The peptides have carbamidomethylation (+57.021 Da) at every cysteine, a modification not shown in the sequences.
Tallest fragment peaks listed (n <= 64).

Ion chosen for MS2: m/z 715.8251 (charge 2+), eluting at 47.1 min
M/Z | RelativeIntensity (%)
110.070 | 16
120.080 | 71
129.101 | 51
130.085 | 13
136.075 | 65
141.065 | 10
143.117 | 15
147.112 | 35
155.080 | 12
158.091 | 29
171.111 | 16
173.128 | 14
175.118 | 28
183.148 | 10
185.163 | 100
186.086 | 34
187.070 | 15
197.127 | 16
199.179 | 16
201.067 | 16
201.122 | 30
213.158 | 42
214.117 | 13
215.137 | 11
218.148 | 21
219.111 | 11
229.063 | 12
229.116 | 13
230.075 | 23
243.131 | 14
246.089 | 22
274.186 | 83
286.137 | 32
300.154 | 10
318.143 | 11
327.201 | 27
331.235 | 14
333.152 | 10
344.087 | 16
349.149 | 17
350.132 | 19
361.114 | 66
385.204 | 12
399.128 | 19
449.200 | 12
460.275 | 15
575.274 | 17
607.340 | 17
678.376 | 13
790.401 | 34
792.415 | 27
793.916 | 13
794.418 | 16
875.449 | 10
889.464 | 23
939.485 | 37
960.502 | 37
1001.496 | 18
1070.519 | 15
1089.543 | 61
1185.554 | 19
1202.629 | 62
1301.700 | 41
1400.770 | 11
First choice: MNDMFNAFELAK, confident, 99%
Modified residues: none
Formula: C63H95N15O19S2
Monoisotopic mass: 1429.6370 Da
Precursor error: -1.0 ppm
Intensity explained: 31%
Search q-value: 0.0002
Precursor neutral mass: 1429.636 Da
Stretches of unproven order: M1-N2
Marked peaks:
m/z 120.080: F immonium
m/z 129.101: y1-H2O
m/z 130.085: y1-NH3
m/z 147.112: y1
m/z 201.122: y2-NH3
m/z 218.148: y2
m/z 229.063: b2-NH3
m/z 246.089: b2
m/z 331.235: y3
m/z 333.152: int. FNA
m/z 344.087: b3-NH3
m/z 361.114: b3
m/z 460.275: y4
m/z 607.340: y5
m/z 678.376: y6
m/z 792.415: y7
m/z 939.485: y8
m/z 1070.519: y9
m/z 1185.554: y10
Probable second peptide in the scan: LVNAYGEVVIEAVSKGEDVR (3+), giving y1 175.118, b2 213.158, y2 274.186, b3 327.201, y5 575.274, y7 790.401, y8 889.464, y9 960.502, y10 1089.543, y11 1202.629, y12 1301.700, y13 1400.770

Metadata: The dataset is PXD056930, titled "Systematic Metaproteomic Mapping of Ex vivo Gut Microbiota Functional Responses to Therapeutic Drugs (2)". Sample conditions: organism: human gut metagenome; material: feces (ex vivo cultured gut microbiota). Enzyme: trypsin. MS instrument: Orbitrap Exploris 480 | fragmentation: HCD.